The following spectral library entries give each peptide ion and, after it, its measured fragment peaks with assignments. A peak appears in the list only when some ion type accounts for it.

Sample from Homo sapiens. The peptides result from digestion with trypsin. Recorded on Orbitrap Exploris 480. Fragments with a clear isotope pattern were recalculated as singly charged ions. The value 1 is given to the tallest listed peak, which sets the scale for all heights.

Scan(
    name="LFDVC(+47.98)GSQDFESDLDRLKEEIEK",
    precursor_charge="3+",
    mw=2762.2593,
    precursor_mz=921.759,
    peak_list=[(389.239, 0.11, "y3"), (447.260, 0.24, "a4"), (475.255, 0.31, "b4"), (522.805, 0.10, "y8^2"), (580.318, 0.08, "y9^2"), (636.862, 0.11, "y10^2"), (647.321, 0.15, "y5"), (683.268, 0.08, "b6"), (694.372, 0.09, "y11^2"), (737.891, 0.42, "y12^2"), (802.411, 0.30, "y13^2"), (875.945, 0.41, "y14^2"), (915.752, 0.16, "p-18^3"), (924.450, 0.08, "y15-18^2"), (933.460, 0.55, "y15^2"), (988.980, 0.10, "y16-17^2"), (997.489, 0.30, "y16^2"), (1041.005, 0.40, "y17^2"), (1060.514, 0.07, "y18-18^2"), (1061.012, 0.11, "y18-18^2 isotope"), (1069.516, 0.97, "y18^2"), (1136.009, 0.07, "y19-18^2"), (1136.505, 0.11, "y19-17^2"), (1145.015, 1.00, "y19^2"), (1194.546, 0.25, "y20^2"), (1243.553, 0.12, "y21-17^2"), (1252.060, 0.69, "y21^2"), (1325.587, 0.12, "y22^2")]
)
Conf.: probable